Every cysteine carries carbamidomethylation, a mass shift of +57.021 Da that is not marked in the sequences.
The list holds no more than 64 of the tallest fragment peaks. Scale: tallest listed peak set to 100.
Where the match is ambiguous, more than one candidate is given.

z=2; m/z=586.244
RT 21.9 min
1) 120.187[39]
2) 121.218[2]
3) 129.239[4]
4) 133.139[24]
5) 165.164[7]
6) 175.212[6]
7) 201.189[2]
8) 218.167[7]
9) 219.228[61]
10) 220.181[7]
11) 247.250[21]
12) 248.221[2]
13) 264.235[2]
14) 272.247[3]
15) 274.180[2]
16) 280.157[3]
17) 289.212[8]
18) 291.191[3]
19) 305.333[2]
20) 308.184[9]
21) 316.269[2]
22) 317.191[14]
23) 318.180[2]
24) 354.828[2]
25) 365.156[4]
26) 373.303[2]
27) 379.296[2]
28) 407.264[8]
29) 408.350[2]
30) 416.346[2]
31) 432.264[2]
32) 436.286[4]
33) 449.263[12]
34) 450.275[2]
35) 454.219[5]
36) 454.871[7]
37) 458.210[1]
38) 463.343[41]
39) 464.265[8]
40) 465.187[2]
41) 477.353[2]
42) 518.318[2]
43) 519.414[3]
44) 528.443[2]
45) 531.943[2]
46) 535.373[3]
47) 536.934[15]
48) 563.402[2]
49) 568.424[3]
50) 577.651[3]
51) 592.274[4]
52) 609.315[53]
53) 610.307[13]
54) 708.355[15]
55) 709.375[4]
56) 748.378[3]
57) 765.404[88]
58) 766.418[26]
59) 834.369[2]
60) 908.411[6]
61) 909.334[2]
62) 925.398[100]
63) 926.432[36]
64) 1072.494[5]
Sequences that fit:
1. VFCGVCCNR [0.60]
Observed mass: 1170.473 Da
Annotated peaks: -

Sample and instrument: The sample: run type: standard. Fragmented by HCD. Origin: chemical peptide synthesis.